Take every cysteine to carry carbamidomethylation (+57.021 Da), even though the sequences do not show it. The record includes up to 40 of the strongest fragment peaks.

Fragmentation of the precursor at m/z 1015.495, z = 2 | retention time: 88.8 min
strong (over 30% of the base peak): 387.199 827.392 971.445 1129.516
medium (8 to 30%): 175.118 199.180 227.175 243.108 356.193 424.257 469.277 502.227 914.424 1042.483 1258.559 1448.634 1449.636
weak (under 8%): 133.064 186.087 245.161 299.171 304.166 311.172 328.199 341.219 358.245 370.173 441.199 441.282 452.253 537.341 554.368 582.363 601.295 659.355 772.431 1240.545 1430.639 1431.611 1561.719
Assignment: LLGGQLW(+3.99)ESAGSPEVDPDR (90%)
Theoretical neutral mass: 2028.9752 Da; Explained intensity: 90%; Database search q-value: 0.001; Protein: 3-oxoacyl-[acyl-carrier-protein] synthase 1 (kasA, P9WQD9); Position in protein: 89-107; Protein's organism: Mycobacterium tuberculosis; Residues whose order the peaks leave open: P13-E14, P17-D18
Fragment assignments: y3 387.20 | y11 1129.52 | y9 971.45 | y7 827.39 | internal LGGQ 356.19 | y12 1258.56 | y10 1042.48 | y1 175.12 | b5 469.28 | y13 M+1 1449.64 | internal GGQ 243.11 | y13 1448.63 | y4 502.23 | a2 199.18 | y8 914.42 | b2 227.18 | y13-NH3 1431.61 | y5 601.30 | b5-NH3 452.25 | b6 582.36 | a5 441.28 | y12-H2O 1240.55 | a6 554.37 | y14 1561.72 | y3-NH3 370.17 | internal GQ 186.09 | internal GQL 299.17 | internal LW(+3.99) 304.17 | b7 772.43 | b4 341.22 | internal PEVD 441.20

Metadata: Sample: Mycobacterium tuberculosis H37Rv. The digestion used trypsin. Which instrument? Orbitrap Eclipse.